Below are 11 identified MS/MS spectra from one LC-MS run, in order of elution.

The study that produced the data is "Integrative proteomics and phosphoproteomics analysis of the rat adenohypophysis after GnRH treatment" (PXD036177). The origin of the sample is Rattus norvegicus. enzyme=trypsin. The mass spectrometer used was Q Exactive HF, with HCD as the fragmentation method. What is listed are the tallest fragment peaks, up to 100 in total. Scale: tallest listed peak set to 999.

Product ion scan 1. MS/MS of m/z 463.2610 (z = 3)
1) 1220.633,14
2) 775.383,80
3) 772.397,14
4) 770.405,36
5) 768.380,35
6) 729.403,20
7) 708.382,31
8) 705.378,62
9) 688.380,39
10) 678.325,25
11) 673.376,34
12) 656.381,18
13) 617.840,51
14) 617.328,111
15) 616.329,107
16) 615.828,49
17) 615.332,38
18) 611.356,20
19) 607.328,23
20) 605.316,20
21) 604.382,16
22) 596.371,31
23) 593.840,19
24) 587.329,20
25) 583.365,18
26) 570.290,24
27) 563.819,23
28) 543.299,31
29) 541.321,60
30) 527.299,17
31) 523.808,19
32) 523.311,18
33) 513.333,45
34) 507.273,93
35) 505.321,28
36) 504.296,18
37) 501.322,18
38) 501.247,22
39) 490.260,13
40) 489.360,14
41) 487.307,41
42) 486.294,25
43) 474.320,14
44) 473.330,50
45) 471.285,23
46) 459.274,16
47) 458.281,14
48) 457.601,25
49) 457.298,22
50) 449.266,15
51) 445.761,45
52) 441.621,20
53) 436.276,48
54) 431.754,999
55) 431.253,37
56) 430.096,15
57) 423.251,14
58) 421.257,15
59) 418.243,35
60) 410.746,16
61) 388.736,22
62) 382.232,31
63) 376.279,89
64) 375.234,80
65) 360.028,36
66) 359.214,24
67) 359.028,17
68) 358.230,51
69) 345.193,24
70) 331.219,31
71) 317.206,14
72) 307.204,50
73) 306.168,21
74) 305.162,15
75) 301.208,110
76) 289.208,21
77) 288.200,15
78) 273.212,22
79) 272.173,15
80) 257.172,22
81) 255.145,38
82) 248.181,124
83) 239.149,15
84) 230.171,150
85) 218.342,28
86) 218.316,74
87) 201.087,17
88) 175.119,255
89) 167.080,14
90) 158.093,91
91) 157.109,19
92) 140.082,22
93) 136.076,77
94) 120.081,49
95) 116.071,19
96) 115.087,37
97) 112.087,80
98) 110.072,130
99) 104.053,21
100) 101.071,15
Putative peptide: [TMT6plex]-QVRPGMDLSR, probability 99%
Matched intensity: 23%
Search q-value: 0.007
Protein: Oxysterol-binding protein (Osbpl8, A0A0G2JXN8)
Species: Rattus norvegicus
Precursor neutral mass: 1386.761 Da
Peak identities:
175.119: y(1)
230.171: whole tag
507.273: b(7)^2
158.093: y(1)-17
775.383: y(7)
375.234: y(3)
112.087: imm R-17
358.230: b(1)
307.204: b(3)^2
596.371: b(3)-17
678.325: y(6)
563.819: b(8)^2
607.328: b(9)^2
457.298: b(2)
104.053: imm M
157.109: y(1)-18
101.071: imm Q
490.260: y(4)

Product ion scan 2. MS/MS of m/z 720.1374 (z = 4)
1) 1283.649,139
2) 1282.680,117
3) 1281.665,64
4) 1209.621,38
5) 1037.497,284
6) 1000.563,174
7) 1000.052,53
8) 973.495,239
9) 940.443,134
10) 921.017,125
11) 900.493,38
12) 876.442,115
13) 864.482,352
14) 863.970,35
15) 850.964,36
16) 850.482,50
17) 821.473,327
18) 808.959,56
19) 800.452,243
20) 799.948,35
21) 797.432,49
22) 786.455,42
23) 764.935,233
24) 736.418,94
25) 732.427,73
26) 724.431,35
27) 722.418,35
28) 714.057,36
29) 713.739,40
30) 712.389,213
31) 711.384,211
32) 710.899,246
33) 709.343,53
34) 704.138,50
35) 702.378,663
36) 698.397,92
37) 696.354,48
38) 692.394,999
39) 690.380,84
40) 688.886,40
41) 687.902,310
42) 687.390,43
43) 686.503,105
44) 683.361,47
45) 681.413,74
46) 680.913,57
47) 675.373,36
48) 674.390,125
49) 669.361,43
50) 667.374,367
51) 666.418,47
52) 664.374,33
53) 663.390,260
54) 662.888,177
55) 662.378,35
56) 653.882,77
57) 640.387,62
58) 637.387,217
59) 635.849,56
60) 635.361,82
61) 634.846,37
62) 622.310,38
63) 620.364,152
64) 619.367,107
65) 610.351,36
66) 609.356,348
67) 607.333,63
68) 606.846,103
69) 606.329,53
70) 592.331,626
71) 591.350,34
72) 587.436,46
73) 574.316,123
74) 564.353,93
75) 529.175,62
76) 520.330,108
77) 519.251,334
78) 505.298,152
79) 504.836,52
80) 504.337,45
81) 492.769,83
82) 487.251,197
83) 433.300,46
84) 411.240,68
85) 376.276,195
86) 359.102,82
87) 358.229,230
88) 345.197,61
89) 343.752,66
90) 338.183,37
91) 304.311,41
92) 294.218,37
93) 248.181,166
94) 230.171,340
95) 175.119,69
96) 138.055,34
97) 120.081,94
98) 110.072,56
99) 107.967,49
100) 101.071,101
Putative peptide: [TMT6plex]-K[TMT6plex]VPPQNDSFGAQLPPM[Oxidation]HQQQR, probability 99%
Matched intensity: 31%
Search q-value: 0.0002
Protein: Far upstream element-binding protein 1 (Fubp1, Q32PX7)
Species: Rattus norvegicus
Precursor neutral mass: 2876.520 Da
Peak identities:
864.482: b(12)^2
230.171: whole tag
519.251: y(8)^2
1037.497: y(8)
663.390: b(8)^2 isotope
800.452: b(11)^2
973.495: y(8)-64
764.935: b(10)^2
487.251: y(8)-64^2
662.888: b(8)^2
940.443: y(7)
921.017: b(13)^2
876.442: y(7)-64
619.367: b(7)^2
686.503: b(2)
101.071: imm Q
120.081: imm F
736.418: b(9)^2
653.882: b(8)-18^2
175.119: y(1)
343.752: b(2)^2
110.072: imm H
504.836: b(5)^2
704.138: p-64^4
696.354: y(5)
587.436: b(1)
294.218: b(1)^2

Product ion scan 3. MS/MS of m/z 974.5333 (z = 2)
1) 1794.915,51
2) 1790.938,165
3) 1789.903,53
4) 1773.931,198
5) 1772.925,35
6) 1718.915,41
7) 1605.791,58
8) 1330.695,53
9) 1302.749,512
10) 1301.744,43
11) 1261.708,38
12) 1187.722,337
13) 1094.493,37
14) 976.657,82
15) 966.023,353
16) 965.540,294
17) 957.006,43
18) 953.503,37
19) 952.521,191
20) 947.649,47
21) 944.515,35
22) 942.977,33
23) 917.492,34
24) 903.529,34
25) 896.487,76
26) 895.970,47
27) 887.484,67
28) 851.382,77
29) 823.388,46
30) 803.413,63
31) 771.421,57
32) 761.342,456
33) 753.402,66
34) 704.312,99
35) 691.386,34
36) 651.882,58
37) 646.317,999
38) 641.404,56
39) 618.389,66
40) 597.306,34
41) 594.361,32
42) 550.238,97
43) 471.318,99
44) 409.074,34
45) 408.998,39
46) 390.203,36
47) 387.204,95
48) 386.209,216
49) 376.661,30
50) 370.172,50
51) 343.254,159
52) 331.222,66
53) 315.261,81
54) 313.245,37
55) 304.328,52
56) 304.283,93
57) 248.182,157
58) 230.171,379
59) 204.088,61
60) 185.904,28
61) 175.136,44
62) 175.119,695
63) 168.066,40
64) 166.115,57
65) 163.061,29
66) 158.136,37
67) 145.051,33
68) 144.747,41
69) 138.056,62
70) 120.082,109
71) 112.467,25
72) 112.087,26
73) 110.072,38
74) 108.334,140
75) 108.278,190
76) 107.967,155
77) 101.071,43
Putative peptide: [TMT6plex]-IQFK[TMT6plex]PDDGTTPDR, probability 99%
Matched intensity: 61%
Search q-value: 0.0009
Protein: Far upstream element-binding protein 1 (Fubp1, Q32PX7)
Species: Rattus norvegicus
Precursor neutral mass: 1947.052 Da
Peak identities:
646.317: y(6)
175.119: y(1)
1302.749: b(7)
761.342: y(7)
230.171: whole tag
966.023: p-17^2
1187.722: b(6)
965.540: p-18^2
1773.931: b(12)
343.254: b(1)
120.082: imm F
471.318: b(2)
387.204: y(3)
315.261: a(1)
887.484: b(12)^2
618.389: b(3)
803.413: y(12)^2
651.882: b(7)^2
1605.791: y(12)
1330.695: y(10)
370.172: y(3)-17
101.071: imm Q
594.361: b(6)^2
112.087: imm R-17

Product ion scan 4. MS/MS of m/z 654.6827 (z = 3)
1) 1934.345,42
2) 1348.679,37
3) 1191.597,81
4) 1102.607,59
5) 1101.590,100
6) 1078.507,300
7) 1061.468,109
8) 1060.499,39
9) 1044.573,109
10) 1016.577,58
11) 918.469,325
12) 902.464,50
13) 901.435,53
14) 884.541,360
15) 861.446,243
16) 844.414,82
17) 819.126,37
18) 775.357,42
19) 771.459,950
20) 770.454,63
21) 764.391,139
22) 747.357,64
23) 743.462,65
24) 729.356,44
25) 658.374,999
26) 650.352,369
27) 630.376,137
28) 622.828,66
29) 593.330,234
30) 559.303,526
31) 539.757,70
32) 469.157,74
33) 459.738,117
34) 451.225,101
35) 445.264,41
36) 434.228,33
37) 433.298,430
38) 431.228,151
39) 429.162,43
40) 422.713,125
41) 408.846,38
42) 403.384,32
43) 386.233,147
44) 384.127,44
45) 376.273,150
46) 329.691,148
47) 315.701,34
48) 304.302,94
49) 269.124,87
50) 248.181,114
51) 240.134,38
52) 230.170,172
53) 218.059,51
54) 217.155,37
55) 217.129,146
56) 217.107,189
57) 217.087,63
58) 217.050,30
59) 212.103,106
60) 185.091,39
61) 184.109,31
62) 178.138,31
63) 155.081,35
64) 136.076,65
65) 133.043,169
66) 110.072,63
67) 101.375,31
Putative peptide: [TMT6plex]-SGANVLIC[Carbamidomethyl]GPNGC[Carbamidomethyl]GK[TMT6plex], probability 99%
Matched intensity: 78%
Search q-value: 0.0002
Protein: ATP-binding cassette sub-family D member 3 (Abcd3, P16970)
Species: Rattus norvegicus
Precursor neutral mass: 1961.026 Da
Peak identities:
658.374: b(5)
771.459: b(6)
559.303: b(4)
433.298: y(2)
650.352: y(4)
884.541: b(7)
918.469: y(7)
1078.507: y(8)
861.446: y(6)
593.330: y(3)
230.170: whole tag
133.043: imm C(cam)
431.228: y(6)^2
376.273: y(1)
764.391: y(5)
630.376: a(5)
422.713: y(6)-17^2
459.738: y(7)^2
1044.573: b(8)
1061.468: y(8)-17
212.103: internal PN
451.225: y(7)-17^2
1101.590: b(9)
269.124: internal GPN
844.414: y(6)-17
1191.597: y(9)
539.757: y(8)^2
743.462: a(6)
747.357: y(5)-17
1016.577: a(8)
901.435: y(7)-17
218.059: internal C[Carbamidomethyl]G
445.264: b(3)
217.155: y(2)^2
155.081: internal GP
184.109: internal PN-28

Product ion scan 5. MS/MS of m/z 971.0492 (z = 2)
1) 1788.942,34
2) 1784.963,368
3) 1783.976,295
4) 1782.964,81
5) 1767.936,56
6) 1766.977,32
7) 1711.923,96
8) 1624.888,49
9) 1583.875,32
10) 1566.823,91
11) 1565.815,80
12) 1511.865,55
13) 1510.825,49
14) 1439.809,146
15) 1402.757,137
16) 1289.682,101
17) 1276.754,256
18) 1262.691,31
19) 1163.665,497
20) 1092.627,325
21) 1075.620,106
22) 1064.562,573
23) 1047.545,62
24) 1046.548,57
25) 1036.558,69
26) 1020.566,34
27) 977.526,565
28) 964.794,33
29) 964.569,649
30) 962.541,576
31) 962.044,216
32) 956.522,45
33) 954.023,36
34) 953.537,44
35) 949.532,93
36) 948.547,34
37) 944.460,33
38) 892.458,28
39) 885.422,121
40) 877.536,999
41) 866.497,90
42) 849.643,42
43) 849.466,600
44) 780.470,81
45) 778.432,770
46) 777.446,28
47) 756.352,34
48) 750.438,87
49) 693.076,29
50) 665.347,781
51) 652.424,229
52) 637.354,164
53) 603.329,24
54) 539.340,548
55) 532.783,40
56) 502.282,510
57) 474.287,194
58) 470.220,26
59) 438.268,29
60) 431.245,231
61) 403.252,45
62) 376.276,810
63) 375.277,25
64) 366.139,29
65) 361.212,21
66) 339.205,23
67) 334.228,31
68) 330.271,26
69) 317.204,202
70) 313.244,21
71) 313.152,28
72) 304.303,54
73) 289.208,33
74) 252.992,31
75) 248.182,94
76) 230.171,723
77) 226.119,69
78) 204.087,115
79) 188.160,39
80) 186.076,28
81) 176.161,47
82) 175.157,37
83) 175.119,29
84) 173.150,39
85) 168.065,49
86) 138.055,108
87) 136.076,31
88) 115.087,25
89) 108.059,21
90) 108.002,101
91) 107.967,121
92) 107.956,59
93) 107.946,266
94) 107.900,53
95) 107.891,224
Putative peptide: [TMT6plex]-SNAYLAQSPQLYK[TMT6plex], probability 99%
Matched intensity: 76%
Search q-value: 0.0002
Protein: Aspartate--tRNA ligase, cytoplasmic (Dars1, P15178)
Species: Rattus norvegicus
Precursor neutral mass: 1940.084 Da
Peak identities:
877.536: y(5)
376.276: y(1)
665.347: b(4)
778.432: b(5)
230.171: whole tag
964.569: y(6)
849.466: b(6)
962.541: p-17^2
1064.562: b(8)
977.526: b(7)
539.340: y(2)
502.282: b(3)
1163.665: y(8)
1092.627: y(7)
1276.754: y(9)
431.245: b(2)
652.424: y(3)
962.044: p-18^2
317.204: b(1)
474.287: a(3)
637.354: a(4)
1439.809: y(10)
1402.757: b(11)
1289.682: b(10)
949.532: a(7)
1566.823: b(12) isotope
750.438: a(5)
1565.815: b(12)
226.119: internal PQ
1036.558: a(8)
1047.545: b(8)-18 isotope
1046.548: b(8)-18
1624.888: y(12)
403.252: a(2)
289.208: a(1)
136.076: imm Y
313.152: internal QSP
339.205: internal PQL

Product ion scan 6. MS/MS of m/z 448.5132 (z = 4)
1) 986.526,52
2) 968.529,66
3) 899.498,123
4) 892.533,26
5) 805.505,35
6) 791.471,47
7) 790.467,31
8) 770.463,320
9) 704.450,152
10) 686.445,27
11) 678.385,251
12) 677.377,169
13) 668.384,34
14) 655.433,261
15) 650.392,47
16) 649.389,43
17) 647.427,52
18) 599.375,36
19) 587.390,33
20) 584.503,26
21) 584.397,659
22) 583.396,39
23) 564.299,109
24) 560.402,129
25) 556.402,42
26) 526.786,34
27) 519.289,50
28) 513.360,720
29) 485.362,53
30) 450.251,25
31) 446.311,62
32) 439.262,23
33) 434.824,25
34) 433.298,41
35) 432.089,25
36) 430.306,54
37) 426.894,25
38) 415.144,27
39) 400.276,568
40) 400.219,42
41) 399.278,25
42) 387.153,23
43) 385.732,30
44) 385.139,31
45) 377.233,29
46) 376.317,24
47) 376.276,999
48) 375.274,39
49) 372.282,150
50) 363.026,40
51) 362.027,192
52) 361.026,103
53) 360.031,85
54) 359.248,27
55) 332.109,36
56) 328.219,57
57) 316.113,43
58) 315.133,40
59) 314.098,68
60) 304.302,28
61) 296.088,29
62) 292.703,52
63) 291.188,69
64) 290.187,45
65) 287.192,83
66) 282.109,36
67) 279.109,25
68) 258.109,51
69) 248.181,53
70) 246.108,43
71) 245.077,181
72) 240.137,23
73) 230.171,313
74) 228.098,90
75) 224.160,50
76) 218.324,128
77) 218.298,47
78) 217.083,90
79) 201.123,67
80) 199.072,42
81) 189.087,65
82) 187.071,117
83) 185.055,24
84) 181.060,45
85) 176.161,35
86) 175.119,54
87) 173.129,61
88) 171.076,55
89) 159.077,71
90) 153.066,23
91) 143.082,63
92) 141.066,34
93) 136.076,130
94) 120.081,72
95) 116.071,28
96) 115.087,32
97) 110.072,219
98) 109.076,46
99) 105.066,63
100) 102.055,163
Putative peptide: [TMT6plex]-GILAADESTGSIAK[TMT6plex], probability 99%
Matched intensity: 66%
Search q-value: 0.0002
Precursor neutral mass: 1790.024 Da
Peak identities:
376.276: y(1)
513.360: b(3)
584.397: b(4)
400.276: b(2)
770.463: b(6)
230.171: whole tag
655.433: b(5)
245.077: internal DE
102.055: imm E
704.450: y(5)
372.282: a(2)
560.402: y(3)
899.498: b(7)
187.071: internal AD
228.098: internal STG-18
217.083: internal ES
287.192: b(1)
159.077: internal TG
314.098: internal DES-18
201.123: internal SI
968.529: b(8)-18
189.087: internal ST
143.082: internal AA
173.129: internal SI-28
171.076: internal ST-18
485.362: a(3)
986.526: b(8)
647.427: y(4)
258.109: internal AAD
224.160: y(2)^2
316.113: internal ADE
246.108: internal STG
199.072: internal ES-18
556.402: a(4)
332.109: internal DES
805.505: y(6)
141.066: internal TG-18
115.087: internal AA-28
359.248: y(1)-17
686.445: y(5)-18
892.533: y(7)
387.153: internal AADE

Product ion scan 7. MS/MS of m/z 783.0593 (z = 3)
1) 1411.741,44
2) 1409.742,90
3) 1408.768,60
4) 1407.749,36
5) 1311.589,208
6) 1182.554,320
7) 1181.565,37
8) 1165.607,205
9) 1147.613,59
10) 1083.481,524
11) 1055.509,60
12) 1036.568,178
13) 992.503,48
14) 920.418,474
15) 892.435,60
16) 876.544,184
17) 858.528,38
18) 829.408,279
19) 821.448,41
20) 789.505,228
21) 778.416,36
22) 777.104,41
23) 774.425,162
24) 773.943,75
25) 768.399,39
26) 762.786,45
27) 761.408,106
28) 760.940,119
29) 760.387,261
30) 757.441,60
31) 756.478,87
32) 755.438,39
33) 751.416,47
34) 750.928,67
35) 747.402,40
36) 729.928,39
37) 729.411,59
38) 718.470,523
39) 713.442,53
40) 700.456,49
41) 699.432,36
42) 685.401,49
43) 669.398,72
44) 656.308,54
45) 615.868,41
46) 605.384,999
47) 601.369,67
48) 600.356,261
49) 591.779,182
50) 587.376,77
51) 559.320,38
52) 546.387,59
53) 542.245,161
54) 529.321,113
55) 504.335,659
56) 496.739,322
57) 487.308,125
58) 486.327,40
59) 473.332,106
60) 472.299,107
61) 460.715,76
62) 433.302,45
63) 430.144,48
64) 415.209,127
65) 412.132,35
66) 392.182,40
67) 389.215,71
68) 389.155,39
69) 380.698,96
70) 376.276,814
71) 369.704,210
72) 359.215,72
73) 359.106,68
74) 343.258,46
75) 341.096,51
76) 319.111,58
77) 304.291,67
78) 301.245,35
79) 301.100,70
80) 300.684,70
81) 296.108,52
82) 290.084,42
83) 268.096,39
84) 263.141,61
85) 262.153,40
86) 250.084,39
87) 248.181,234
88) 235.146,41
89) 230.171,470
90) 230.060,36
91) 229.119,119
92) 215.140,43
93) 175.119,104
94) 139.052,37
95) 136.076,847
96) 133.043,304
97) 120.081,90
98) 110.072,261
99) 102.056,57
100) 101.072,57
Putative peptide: [TMT6plex]-EIGAC[Carbamidomethyl]C[Carbamidomethyl]YVEC[Carbamidomethyl]SALTQK[TMT6plex], probability 99%
Matched intensity: 63%
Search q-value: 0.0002
Protein: Rho-related GTP-binding protein RhoQ (Rhoq, Q9JJL4)
Species: Rattus norvegicus
Precursor neutral mass: 2346.156 Da
Peak identities:
605.384: y(3)
136.076: imm Y
376.276: y(1)
504.335: y(2)
1083.481: b(7)
718.470: y(4)
920.418: b(6)
230.171: whole tag
1182.554: b(8)
133.043: imm C(cam)
600.356: b(4)
760.387: b(5)
789.505: y(5)
1311.589: b(9)
1165.607: y(8)
876.544: y(6)
1036.568: y(7)
487.308: y(2)-17
229.119: internal VE
529.321: b(3)
472.299: b(2)
1409.742: y(10)-18
587.376: y(3)-18
359.215: b(1)
263.141: internal YV
102.056: imm E
101.072: imm Q
700.456: y(4)-18
215.140: internal LT
290.084: internal EC[Carbamidomethyl]
235.146: internal YV-28
392.182: internal YVE
486.327: y(2)-18
858.528: y(6)-18

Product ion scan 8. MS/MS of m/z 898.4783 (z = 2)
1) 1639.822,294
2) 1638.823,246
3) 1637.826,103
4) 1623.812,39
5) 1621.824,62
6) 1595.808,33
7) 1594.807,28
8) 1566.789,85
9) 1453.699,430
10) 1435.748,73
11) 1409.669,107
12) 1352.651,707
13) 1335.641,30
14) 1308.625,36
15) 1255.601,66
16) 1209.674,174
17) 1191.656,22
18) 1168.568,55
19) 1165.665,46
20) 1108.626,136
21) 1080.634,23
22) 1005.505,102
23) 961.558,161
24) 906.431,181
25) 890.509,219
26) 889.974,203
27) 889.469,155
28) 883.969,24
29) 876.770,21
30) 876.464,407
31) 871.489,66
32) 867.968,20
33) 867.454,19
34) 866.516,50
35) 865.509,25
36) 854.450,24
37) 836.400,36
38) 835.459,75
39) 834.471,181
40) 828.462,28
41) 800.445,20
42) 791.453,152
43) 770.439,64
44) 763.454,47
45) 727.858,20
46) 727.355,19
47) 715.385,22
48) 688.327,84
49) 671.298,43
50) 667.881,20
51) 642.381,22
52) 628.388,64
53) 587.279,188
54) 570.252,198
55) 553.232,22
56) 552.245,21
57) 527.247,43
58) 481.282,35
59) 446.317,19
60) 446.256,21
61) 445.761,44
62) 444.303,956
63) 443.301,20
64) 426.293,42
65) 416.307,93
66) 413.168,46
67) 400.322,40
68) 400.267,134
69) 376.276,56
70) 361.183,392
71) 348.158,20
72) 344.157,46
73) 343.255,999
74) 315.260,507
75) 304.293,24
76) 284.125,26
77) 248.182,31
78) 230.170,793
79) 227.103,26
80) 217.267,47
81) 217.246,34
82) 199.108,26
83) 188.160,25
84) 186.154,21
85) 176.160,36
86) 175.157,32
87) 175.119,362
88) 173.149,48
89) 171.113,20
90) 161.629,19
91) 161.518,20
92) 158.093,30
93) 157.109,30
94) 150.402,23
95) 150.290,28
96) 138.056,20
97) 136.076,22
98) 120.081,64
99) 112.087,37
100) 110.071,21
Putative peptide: [TMT6plex]-ITPSYVAFTPEGER, probability 99%
Matched intensity: 70%
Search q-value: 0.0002
Protein: Endoplasmic reticulum chaperone BiP (Hspa5, P06761)
Species: Rattus norvegicus
Precursor neutral mass: 1794.942 Da
Peak identities:
343.255: b(1)
444.303: b(2)
230.170: whole tag
1352.651: y(12)
315.260: a(1)
1453.699: y(13)
361.183: y(3)
175.119: y(1)
889.974: p-18^2 isotope
570.252: y(5)-17
587.279: y(5)
906.431: y(8)
1209.674: b(9)
961.558: b(7)
889.469: p-18^2
791.453: b(5)
1108.626: b(8)
1005.505: y(9)
416.307: a(2)
688.327: y(6)
1255.601: y(11)
120.081: imm F
628.388: b(4)
1621.824: b(13)
1168.568: y(10)
763.454: a(5)
344.157: y(3)-17
413.168: internal PEGE
671.298: y(6)-17
426.293: b(2)-18
112.087: imm R-17
157.109: y(1)-18
158.093: y(1)-17
227.103: internal PE
199.108: internal TP
284.125: internal PEG
1080.634: a(8)
1191.656: b(9)-18
136.076: imm Y
727.858: y(13)^2 isotope
171.113: internal VA
348.158: internal PSY
727.355: y(13)^2

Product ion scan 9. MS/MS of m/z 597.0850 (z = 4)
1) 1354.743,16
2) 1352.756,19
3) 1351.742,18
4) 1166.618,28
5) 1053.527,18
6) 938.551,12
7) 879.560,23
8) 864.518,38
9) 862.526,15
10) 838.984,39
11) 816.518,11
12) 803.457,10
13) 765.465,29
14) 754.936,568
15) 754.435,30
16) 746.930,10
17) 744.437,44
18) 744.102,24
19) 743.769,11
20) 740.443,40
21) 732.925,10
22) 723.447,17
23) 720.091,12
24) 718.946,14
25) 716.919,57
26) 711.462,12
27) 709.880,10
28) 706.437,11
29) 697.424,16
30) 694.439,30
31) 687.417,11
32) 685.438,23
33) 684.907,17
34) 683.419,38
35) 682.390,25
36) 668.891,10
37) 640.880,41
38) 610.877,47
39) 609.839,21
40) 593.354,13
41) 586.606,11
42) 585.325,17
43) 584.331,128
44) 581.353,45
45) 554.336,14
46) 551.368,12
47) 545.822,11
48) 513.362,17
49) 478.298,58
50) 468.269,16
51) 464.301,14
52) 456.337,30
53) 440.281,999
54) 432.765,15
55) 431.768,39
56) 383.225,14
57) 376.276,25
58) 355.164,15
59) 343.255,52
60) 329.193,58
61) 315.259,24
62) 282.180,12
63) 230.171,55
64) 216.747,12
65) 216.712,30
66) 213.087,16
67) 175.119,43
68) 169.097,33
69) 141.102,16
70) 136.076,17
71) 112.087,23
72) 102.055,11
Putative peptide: [TMT6plex]-GIHVEVPGAEAENLGPLQVAR, probability 90%
Matched intensity: 13%
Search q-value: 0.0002
Protein: Electron transfer flavoprotein subunit beta (Etfb, Q68FU3)
Species: Rattus norvegicus
Precursor neutral mass: 2384.311 Da
Peak identities:
584.331: y(11)^2
230.171: whole tag
175.119: y(1)
740.443: y(7)
864.518: b(6)
683.419: y(6)
112.087: imm R-17
609.839: b(10)^2
432.765: b(6)^2
383.225: b(5)^2
102.055: imm E
709.880: b(12)^2

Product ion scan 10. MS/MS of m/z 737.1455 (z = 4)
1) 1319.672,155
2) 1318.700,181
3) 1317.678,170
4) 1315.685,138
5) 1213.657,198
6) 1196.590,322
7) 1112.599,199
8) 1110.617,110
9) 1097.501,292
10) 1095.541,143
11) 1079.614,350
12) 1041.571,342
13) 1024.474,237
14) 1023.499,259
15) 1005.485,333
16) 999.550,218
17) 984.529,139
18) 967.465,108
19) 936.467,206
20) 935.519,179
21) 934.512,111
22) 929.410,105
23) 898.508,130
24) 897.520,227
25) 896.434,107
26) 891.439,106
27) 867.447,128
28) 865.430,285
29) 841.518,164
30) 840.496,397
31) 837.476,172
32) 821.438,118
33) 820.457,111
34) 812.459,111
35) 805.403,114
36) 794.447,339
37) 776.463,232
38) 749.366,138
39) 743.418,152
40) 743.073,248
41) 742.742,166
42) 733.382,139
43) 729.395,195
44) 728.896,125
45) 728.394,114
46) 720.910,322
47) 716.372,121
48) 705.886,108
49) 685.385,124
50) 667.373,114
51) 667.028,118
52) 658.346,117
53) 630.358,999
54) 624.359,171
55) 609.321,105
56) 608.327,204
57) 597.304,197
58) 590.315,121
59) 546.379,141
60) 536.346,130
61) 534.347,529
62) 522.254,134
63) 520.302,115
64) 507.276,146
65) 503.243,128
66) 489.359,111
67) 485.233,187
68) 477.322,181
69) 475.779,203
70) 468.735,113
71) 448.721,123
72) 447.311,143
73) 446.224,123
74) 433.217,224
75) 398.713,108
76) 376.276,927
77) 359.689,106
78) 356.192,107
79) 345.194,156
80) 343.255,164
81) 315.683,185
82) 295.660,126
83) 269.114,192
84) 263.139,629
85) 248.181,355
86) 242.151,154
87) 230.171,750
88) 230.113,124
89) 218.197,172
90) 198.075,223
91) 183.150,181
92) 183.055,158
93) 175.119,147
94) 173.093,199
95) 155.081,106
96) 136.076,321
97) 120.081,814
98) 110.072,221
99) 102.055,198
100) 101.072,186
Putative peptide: [TMT6plex]-NYTQEASLGALQNLTAGSGPIPTSVAR, probability 99%
Matched intensity: 29%
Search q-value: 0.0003
Protein: Plakophilin-2 (Pkp2, F1M7L9)
Species: Rattus norvegicus
Precursor neutral mass: 2944.553 Da
Peak identities:
630.358: y(6)
230.171: whole tag
840.496: y(8)
1041.571: y(11)
1005.485: b(7)-18
136.076: imm Y
865.430: b(5)
1023.499: b(7)
897.520: y(9)
936.467: b(6)
608.327: b(3)
1112.599: y(12)
1213.657: y(13)
102.055: imm E
101.072: imm Q
315.683: y(6)^2
242.151: internal LGA
175.119: y(1)
507.276: b(2)
230.113: internal TAG
590.315: b(3)-18
356.192: internal LQN

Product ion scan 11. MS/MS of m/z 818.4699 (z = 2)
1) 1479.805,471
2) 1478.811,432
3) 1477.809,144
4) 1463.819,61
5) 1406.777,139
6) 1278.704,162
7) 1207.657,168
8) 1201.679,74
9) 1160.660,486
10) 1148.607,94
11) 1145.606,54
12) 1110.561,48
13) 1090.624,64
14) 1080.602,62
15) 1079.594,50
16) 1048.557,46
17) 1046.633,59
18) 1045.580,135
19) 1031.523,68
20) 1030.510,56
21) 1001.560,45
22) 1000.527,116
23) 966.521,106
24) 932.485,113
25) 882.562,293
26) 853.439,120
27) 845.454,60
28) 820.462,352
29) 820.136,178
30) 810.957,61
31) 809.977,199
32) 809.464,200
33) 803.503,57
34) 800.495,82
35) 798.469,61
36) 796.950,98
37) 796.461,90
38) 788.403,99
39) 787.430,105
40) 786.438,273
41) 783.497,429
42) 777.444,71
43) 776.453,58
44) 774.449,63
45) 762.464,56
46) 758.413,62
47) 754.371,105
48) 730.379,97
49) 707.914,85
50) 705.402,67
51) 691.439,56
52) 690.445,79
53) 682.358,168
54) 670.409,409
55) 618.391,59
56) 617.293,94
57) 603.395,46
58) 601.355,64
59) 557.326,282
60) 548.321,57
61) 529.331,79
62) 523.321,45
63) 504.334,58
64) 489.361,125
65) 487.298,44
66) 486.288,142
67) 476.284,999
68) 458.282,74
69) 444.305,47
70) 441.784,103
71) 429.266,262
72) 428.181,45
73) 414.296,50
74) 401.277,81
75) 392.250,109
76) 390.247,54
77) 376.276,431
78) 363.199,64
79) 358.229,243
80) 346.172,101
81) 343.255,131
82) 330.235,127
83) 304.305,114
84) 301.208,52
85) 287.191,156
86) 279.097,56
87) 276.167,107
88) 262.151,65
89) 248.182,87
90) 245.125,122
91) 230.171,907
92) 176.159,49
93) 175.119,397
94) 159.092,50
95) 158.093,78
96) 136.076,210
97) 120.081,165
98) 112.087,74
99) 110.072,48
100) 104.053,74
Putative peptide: [TMT6plex]-GAAGALLVYDITSR, probability 99%
Matched intensity: 49%
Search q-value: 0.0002
Precursor neutral mass: 1634.925 Da
Peak identities:
476.284: y(4)
230.171: whole tag
1160.660: b(10)
783.497: b(7)
670.409: b(6)
175.119: y(1)
882.562: b(8)
557.326: b(5)
429.266: b(3)
358.229: b(2)
136.076: imm Y
809.464: p-18^2
1207.657: y(11)
1278.704: y(12)
287.191: b(1)
486.288: b(4)
330.235: a(2)
245.125: y(2)-17
853.439: y(7)
966.521: y(8)
754.371: y(6)
346.172: y(3)-17
401.277: a(3)
529.331: a(5)
158.093: y(1)-17
112.087: imm R-17
262.151: y(2)
363.199: y(3)
279.097: internal YD